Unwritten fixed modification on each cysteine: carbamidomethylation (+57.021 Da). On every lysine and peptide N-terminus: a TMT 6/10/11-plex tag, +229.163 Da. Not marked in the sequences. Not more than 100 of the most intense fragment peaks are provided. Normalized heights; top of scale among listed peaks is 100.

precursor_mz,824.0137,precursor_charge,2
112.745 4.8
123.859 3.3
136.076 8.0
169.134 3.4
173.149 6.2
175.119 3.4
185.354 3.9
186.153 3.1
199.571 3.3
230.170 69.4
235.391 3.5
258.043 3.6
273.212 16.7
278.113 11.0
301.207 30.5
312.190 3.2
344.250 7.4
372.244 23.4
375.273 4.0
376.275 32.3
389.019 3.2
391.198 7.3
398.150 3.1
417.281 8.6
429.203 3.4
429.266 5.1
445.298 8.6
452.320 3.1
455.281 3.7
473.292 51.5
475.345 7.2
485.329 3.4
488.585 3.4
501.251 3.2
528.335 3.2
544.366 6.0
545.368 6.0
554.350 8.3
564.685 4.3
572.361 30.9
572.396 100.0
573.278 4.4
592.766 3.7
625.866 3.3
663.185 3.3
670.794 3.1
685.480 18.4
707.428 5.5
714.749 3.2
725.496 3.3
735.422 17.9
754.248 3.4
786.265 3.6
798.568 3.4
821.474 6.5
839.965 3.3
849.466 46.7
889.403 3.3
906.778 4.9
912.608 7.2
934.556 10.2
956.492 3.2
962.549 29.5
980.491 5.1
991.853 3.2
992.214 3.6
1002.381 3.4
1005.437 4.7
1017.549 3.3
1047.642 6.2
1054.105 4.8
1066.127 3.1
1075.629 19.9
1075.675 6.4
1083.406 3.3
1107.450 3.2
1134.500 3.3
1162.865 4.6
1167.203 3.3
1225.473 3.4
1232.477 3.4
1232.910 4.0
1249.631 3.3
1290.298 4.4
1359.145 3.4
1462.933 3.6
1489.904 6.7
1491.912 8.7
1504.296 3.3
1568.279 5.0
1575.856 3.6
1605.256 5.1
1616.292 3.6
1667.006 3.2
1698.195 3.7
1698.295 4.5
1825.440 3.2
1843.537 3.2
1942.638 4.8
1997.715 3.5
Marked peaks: Y immonium (136.076) | whole tag (230.170) | a1 (273.212) | YN internal (278.113) | b1 (301.207) | a2 (344.250) | b2 (372.244) | y1 (376.275) | YNL internal (391.198) | a3 (445.298) | b3-H2O (455.281) | b3 (473.292) | y2 (475.345) | a4 (544.366) | b4-H2O (554.350) | b4 (572.361) | y3 (572.396) | y4 (685.480) | a5 (707.428) | b5 (735.422) | y5 (798.568) | a6 (821.474) | b6 (849.466) | y6 (912.608) | a7 (934.556) | b7 (962.549) | a8 (1047.642) | b8 (1075.629) | y7 (1075.675)
Best candidate: AATVYNLLPVK
Confidence: confident, 99%
Modified residues: only the fixed ones | Calculated monoisotopic mass: 1646.0173 Da | Matched intensity: 68% | Bonds covered: 10 of 10 | Protein: Alpha-2-macroglobulin (A2M, Q7SIH1) | Observed mass: 1646.013 Da | Peptide ends: one end was not made by the enzyme | Order taken from the database: none

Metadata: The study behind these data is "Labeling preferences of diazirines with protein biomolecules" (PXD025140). Derived from Homo sapiens. Probe-treated SK-N-SH cells UV-irradiated, lysed, biotin-tagged, streptavidin-enriched, on-bead trypsin digestion, TMT labelling, fractionation; nanoLC C18 (PepMap, 120 min gradient), Orbitrap Fusion HCD data-dependent MS/MS. For digestion, trypsin was used. The spectra come from Orbitrap Fusion, and fragmentation was by HCD.